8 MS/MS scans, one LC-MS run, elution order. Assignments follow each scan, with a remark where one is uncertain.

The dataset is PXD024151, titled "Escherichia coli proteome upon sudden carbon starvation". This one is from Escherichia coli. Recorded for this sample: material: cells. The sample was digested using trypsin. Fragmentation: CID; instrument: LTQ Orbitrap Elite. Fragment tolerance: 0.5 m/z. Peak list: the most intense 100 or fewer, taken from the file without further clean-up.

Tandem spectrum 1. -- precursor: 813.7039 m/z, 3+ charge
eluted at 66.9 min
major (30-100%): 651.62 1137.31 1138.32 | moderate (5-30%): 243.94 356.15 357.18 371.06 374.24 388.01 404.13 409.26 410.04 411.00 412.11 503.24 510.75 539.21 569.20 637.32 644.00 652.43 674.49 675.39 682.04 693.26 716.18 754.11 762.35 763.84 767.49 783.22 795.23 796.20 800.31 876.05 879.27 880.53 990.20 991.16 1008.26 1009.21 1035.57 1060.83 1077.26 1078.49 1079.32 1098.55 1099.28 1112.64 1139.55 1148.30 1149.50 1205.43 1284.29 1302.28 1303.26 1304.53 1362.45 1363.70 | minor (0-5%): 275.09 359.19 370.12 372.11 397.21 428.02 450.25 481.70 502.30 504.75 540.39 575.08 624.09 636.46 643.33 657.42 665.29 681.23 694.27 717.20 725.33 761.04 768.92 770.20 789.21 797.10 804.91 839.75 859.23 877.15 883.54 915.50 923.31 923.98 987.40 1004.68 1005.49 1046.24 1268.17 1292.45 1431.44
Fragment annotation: 243.94 (y2); 371.06 (b3); 372.11 (b3 M+1); 388.01 (y4); 503.24 (y5); 569.20 (b10 2+); 651.62 (y14 2+); 682.04 (b13 2+); 693.26 (b7); 694.27 (b7 M+1); 716.18 (y15 2+ or b14-H2O 2+); 725.33 (b14 2+); 876.05 (y9); 877.15 (y9 M+1); 879.27 (b8); 990.20 (y10); 991.16 (y10 M+1); 1008.26 (b9); 1009.21 (b9 M+1); 1077.26 (y11); 1137.31 (b10); 1138.32 (b10 M+1); 1148.30 (y12); 1205.43 (y13); 1302.28 (y14); 1303.26 (y14 M+1); 1362.45 (b13)
Best candidate: DVRPPAGWEEPGASNNSGDN(+0.98)GSPK (probable, 90%)

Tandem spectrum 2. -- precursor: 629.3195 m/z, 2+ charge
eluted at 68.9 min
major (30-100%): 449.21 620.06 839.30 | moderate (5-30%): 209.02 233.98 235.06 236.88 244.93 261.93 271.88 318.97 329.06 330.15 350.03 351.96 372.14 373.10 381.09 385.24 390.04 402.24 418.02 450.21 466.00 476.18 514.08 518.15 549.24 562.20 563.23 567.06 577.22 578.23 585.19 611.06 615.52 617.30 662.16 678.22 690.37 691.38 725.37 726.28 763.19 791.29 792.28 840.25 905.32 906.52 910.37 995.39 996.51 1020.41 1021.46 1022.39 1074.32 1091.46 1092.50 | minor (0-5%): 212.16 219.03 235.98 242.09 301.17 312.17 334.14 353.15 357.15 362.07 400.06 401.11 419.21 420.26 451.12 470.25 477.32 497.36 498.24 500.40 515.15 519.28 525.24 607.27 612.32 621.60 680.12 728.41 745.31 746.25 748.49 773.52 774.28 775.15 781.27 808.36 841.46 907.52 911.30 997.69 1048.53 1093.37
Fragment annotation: 233.98 (y2 or a2); 244.93 (b2-NH3); 261.93 (b2); 301.17 (b3-H2O); 318.97 (b3); 362.07 (y3); 390.04 (a4); 400.06 (b4-H2O); 401.11 (b4-NH3); 418.02 (b4); 419.21 (b4 M+1); 449.21 (y4); 450.21 (y4 M+1); 514.08 (b5-H2O); 562.20 (y5); 563.23 (y5 M+1); 620.06 (parent-H2O 2+); 678.22 (b6-NH3); 725.37 (y6); 791.29 (b7-NH3); 792.28 (b7-NH3 M+1); 808.36 (b7); 839.30 (y7); 840.25 (y7 M+1); 995.39 (y9); 996.51 (y9 M+1); 1091.46 (y10-H2O)
Best candidate: FNGVNYISQSK with an M+1 precursor (secure, 99%)

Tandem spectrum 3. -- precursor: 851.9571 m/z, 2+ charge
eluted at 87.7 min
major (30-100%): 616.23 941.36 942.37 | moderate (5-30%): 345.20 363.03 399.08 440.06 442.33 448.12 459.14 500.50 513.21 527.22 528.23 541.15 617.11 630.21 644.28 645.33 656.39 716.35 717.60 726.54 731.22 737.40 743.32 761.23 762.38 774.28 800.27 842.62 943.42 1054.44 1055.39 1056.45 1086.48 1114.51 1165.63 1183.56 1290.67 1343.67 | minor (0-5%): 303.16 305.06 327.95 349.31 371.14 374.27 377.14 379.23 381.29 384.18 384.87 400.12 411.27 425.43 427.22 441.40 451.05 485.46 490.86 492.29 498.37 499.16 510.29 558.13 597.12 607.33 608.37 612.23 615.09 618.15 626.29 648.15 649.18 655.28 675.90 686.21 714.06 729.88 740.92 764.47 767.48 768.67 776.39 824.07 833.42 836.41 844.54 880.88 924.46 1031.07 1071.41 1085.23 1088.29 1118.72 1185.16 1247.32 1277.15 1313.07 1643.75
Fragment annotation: 303.16 (y2); 363.03 (a4); 427.22 (y4-H2O); 541.15 (y5-H2O); 616.23 (y6); 617.11 (y6 M+1); 630.21 (b6-H2O); 648.15 (b6); 656.39 (y12 2+); 731.22 (y7); 743.32 (b7-H2O); 761.23 (b7); 762.38 (b7 M+1); 941.36 (y9); 942.37 (y9 M+1); 1054.44 (y10); 1055.39 (y10 M+1); 1086.48 (b10); 1183.56 (y11)
Best candidate: GVSFQELPIDGNAAKR with an M+1 precursor (secure, 99%)

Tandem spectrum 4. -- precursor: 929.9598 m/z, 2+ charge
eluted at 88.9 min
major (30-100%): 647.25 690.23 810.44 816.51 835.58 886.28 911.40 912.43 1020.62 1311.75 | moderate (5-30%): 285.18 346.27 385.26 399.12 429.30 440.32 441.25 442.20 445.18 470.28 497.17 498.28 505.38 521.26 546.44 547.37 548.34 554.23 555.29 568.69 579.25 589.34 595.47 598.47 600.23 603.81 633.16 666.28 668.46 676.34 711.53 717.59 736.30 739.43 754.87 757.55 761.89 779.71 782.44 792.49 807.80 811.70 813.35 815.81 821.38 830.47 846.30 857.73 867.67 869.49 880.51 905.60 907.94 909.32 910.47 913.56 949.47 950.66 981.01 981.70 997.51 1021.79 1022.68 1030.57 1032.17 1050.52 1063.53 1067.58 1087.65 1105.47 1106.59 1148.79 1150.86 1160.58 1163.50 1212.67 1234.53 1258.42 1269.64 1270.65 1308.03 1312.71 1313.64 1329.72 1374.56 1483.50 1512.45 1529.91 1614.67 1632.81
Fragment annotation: 346.27 (y3); 445.18 (y4); 547.37 (b5); 647.25 (y6); 810.44 (a7); 821.38 (b7-NH3); 835.58 (y8); 909.32 (b8); 949.47 (y9); 950.66 (y9 M+1); 1020.62 (y10); 1021.79 (y10 M+1); 1063.53 (b10-NH3); 1148.79 (y11); 1311.75 (y12); 1312.71 (y12 M+1)
Best candidate: VQFGDYQANGMMAVAKK with an M+1 precursor (probable, 90%)

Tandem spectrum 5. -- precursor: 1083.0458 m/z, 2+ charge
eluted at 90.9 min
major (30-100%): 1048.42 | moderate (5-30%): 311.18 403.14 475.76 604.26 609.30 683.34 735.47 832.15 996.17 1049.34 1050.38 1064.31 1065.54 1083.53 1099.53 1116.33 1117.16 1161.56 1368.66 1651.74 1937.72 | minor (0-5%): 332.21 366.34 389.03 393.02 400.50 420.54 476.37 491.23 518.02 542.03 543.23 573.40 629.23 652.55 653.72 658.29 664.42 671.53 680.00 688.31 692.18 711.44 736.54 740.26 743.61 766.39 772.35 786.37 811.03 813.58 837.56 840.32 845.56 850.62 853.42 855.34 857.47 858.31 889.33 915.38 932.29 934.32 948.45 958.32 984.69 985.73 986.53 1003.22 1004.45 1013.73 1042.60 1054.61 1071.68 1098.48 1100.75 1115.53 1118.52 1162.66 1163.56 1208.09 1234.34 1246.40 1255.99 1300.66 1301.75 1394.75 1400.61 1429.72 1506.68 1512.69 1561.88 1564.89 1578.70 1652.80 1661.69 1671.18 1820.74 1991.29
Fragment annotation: 389.03 (y3); 476.37 (y4); 604.26 (y5); 735.47 (y6); 736.54 (y6 M+1); 857.47 (b8-H2O); 858.31 (b8-NH3); 986.53 (b9-NH3); 1048.42 (y9); 1049.34 (y9 M+1); 1098.48 (b10-H2O); 1099.53 (b10-NH3); 1116.33 (b10); 1161.56 (y10); 1162.66 (y10 M+1); 1400.61 (y12-NH3); 1429.72 (b13); 1651.74 (y14); 1652.80 (y14 M+1); 1937.72 (y17)
Best candidate: ILASQSM(+15.99)QQLPTDMQSTLR with an M+1 precursor (secure, 99%)

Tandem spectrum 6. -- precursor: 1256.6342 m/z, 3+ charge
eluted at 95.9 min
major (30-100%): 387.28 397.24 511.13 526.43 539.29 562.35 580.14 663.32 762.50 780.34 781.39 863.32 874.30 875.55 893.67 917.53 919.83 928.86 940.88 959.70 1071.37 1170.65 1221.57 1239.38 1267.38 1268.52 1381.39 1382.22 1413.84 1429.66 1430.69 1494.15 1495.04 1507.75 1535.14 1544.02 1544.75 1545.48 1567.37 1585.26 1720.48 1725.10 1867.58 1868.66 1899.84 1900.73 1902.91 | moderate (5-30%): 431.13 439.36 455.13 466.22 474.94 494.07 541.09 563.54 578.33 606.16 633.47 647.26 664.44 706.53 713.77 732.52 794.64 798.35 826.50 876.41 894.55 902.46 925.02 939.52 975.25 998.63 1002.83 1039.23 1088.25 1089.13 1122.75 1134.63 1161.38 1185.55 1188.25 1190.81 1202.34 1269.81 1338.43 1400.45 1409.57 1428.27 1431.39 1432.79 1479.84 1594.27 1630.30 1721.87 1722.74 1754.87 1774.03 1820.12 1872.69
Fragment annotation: 511.13 (b6); 562.35 (y5); 563.54 (y5 M+1); 780.34 (b9); 781.39 (b9 M+1); 902.46 (y9); 1170.65 (y12); 1267.38 (y13); 1338.43 (y26 2+ or b27-H2O 2+); 1381.39 (y14); 1382.22 (y14 M+1); 1429.66 (b15); 1430.69 (b15 M+1); 1494.15 (y29 2+); 1544.02 (y30 2+); 1544.75 (y15); 1545.48 (b32 2+); 1594.27 (b33-H2O 2+); 1721.87 (y34 2+); 1899.84 (y19); 1900.73 (y19 M+1)
Best candidate: GGPLADGIVITPSHNPPEDGGIKYNPPNGGPADTNVTK with an M+1 precursor (probable, 90%)

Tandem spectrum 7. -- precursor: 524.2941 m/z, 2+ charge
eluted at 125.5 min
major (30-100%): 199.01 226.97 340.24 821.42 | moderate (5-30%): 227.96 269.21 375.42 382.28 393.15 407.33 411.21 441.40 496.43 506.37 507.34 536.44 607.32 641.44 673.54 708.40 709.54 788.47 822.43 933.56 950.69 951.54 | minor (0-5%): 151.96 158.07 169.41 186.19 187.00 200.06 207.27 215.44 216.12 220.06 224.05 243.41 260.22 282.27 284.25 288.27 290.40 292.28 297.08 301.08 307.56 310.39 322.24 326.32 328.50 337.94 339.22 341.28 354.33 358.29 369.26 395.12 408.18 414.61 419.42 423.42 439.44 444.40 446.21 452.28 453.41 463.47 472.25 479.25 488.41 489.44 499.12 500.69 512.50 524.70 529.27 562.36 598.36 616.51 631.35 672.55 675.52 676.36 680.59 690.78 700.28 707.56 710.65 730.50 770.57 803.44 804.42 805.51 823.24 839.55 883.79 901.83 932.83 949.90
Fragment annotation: 199.01 (a2); 226.97 (b2); 260.22 (y2); 322.24 (b3-H2O); 340.24 (b3); 407.33 (y3); 408.18 (y3 M+1); 411.21 (y7 2+); 441.40 (b4); 536.44 (y4); 607.32 (y5); 641.44 (b6); 708.40 (y6); 709.54 (y6 M+1); 788.47 (b7); 821.42 (y7); 822.43 (y7 M+1); 950.69 (y8); 951.54 (y8 M+1)
Best candidate: PELTAEFIK (secure, 99%)

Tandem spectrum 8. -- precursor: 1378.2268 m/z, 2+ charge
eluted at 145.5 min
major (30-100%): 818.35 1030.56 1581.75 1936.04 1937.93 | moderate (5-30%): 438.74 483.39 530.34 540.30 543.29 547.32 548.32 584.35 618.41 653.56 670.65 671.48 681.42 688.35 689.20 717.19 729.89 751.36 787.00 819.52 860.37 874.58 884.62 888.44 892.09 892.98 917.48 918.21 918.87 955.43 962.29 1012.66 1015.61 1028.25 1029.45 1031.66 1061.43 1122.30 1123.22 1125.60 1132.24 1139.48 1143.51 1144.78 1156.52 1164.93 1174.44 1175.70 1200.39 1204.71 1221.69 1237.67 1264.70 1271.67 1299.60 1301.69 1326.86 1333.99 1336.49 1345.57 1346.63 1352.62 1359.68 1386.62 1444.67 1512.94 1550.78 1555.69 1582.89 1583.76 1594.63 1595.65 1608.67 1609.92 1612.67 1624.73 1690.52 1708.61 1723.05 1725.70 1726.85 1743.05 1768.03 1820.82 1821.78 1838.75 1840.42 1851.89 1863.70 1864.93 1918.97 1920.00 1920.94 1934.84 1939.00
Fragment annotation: 530.34 (y5-NH3); 547.32 (y5); 548.32 (y5 M+1); 618.41 (y6); 688.35 (b6-H2O); 689.20 (b6-NH3 or y7); 818.35 (y8); 819.52 (y8 M+1); 917.48 (y9); 1030.56 (y10); 1031.66 (y10 M+1); 1125.60 (y11-H2O); 1143.51 (y11); 1156.52 (b11-H2O); 1174.44 (b11); 1221.69 (y23 2+); 1271.67 (y12); 1352.62 (b13-H2O); 1581.75 (y15); 1582.89 (y15 M+1); 1594.63 (b15-H2O); 1612.67 (b15); 1725.70 (b16); 1726.85 (b16 M+1); 1820.82 (b17-H2O); 1838.75 (b17); 1920.00 (b18-H2O); 1934.84 (y19); 1937.93 (b18); 1939.00 (b18 M+1)
Best candidate: LVTYQTDAN(-17.03)GQPVNQILVEAATDIAK (outside chance, 35%); alternatively something else (favoured, 65%)